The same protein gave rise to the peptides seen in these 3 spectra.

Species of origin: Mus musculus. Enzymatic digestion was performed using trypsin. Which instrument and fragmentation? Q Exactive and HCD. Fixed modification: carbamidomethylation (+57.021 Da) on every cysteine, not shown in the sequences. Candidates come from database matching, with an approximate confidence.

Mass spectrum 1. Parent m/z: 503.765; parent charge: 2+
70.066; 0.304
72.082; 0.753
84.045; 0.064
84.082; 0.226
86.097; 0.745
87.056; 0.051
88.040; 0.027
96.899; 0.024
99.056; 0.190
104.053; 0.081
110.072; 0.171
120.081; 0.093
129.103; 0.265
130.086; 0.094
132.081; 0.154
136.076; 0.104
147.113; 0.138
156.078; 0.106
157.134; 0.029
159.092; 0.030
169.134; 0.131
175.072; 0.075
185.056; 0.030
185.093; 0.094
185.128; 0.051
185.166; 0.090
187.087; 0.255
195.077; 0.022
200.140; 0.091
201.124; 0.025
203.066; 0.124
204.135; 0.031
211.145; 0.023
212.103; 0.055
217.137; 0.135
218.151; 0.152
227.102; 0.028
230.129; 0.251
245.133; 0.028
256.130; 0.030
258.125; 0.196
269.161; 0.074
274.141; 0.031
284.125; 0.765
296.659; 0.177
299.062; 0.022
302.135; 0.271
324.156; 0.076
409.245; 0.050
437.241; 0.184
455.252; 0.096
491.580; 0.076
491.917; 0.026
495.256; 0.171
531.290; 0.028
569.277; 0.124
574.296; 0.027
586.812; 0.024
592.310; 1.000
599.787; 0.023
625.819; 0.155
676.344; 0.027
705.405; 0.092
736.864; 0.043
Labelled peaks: 156.08 (y(1)), 269.16 (y(2)), 495.26 (y(4)), 592.31 (y(5)), 296.66 (y(5)^2), 203.07 (b(2)), 302.14 (b(3)), 574.30 (y(5)-H2O), 437.24 (y(8)-H2O^2), 185.06 (b(2)-H2O), 284.13 (b(3)-H2O), 88.04 (a(1)), 175.07 (a(2)), 274.14 (a(3)), 211.15 (internal LP), 227.10 (internal PE), 324.16 (internal PPE), 70.07 (Imm-P), 72.08 (Imm-V), 84.05 (Imm-E-H2O), 86.10 (Imm-L/I), 110.07 (Imm-H)
Candidate: DSVLPPEIH (near certain, 99%)

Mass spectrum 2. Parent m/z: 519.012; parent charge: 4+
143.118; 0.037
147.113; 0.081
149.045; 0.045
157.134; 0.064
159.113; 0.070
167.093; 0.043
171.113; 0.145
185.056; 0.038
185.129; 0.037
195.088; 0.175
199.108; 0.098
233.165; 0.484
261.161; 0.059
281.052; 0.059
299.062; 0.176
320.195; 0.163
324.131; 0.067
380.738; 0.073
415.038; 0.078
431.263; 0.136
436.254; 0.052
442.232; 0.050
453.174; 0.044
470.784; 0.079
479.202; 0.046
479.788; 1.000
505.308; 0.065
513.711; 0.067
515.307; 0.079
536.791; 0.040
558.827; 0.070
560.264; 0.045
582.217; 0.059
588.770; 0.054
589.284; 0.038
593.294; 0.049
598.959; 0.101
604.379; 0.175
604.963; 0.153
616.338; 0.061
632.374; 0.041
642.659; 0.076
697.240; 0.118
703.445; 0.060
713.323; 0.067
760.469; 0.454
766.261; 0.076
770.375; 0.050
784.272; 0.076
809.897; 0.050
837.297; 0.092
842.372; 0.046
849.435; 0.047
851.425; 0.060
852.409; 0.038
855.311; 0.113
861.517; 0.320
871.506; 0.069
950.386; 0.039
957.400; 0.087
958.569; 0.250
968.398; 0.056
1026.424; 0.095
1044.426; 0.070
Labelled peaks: 147.11 (y(1)), 505.31 (y(4)), 604.38 (y(5)), 703.45 (y(6)), 760.47 (y(7)), 380.74 (y(7)^2), 861.52 (y(8)), 431.26 (y(8)^2), 958.57 (y(9)), 479.79 (y(9)^2), 320.20 (y(9)^3), 515.31 (y(10)^2), 558.83 (y(11)^2), 616.34 (y(12)^2), 809.90 (y(15)^2), 604.96 (y(17)^3), 642.66 (y(18)^3), 261.16 (b(2)), 713.32 (b(6)), 842.37 (b(7)), 957.40 (b(8)), 479.20 (b(8)^2), 1044.43 (b(9)), 470.78 (y(9)-H2O^2), 1026.42 (b(9)-H2O), 513.71 (b(9)-H2O^2), 233.17 (a(2)), 143.12 (internal IG-CO), 167.09 (internal GH-CO), 171.11 (internal IG), 195.09 (internal GH), 199.11 (internal PT), 324.13 (internal GHE), 453.17 (internal GHEE)
Candidate: FIGHEEEDSAPTGVVRTTK (near certain, 99%)

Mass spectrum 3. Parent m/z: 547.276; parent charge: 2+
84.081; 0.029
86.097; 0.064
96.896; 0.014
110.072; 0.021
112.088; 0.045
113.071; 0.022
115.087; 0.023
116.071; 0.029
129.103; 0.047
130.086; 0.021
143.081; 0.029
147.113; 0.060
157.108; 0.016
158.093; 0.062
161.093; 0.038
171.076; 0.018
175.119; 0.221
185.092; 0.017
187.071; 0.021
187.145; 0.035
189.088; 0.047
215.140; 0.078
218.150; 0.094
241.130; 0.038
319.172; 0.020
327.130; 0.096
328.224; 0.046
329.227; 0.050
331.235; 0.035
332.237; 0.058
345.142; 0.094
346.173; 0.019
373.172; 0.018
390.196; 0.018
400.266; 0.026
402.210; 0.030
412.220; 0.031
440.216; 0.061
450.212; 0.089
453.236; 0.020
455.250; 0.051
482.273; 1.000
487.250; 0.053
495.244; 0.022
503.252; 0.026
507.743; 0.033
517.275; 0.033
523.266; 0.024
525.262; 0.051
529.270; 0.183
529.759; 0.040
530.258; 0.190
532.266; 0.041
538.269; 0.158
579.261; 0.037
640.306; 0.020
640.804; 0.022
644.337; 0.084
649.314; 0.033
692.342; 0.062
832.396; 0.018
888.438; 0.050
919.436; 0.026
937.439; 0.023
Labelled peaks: 175.12 (y(1)), 319.17 (y(3)), 450.21 (y(4)), 579.26 (y(5)), 692.34 (y(6)), 453.24 (y(8)^2), 189.09 (b(2)), 402.21 (b(4)), 644.34 (b(6)), 832.40 (b(8)), 919.44 (b(9)), 157.11 (y(1)-H2O), 158.09 (y(1)-NH3), 888.44 (y(8)-NH3), 495.24 (y(9)-NH3^2), 171.08 (b(2)-H2O), 161.09 (a(2)), 538.27 (precursor-H2O^2), 86.10 (Imm-L/I), 112.09 (Imm-R-NH3)
Candidate: STGRLEMGSR (near certain, 99%)

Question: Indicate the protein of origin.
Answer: Immunity-related GTPase family M protein 3 (Igtp, Q9DCE9).

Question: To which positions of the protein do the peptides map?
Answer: FIGHEEEDSAPTGVVRTTK (106-124), STGRLEMGSR (335-344), DSVLPPEIH (415-423).

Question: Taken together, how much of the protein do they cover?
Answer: 9%, that is 38 of 423 residues.